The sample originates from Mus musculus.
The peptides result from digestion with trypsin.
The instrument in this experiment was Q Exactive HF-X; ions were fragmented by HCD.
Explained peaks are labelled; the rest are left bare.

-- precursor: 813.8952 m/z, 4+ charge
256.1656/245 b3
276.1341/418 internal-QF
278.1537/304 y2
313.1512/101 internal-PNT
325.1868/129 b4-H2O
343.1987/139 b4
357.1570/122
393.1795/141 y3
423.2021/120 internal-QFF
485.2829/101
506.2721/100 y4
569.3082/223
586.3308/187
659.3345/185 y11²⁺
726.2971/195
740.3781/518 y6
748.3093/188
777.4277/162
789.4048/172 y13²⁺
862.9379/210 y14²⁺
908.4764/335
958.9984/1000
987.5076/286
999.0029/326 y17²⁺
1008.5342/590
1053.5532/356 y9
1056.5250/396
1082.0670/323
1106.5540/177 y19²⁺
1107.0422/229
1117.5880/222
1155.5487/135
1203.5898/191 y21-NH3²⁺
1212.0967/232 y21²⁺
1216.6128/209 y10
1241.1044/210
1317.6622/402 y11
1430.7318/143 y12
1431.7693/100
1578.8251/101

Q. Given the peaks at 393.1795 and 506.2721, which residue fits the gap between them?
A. Gap of 113.0926 observed, consistent with residue mass 113.0841 for leucine or isoleucine (L/I).

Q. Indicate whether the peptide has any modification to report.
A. No modification to report.

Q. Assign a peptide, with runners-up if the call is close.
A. GVVSMANNGPNTNGSQFFITYGKQPHLDMK
Reliability: confident

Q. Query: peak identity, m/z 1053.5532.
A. You are looking at y9 at m/z 1053.5532, which corresponds to the last 9 residues (GKQPHLDMK), charge 1+.

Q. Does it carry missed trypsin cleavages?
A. 1 missed, following K23.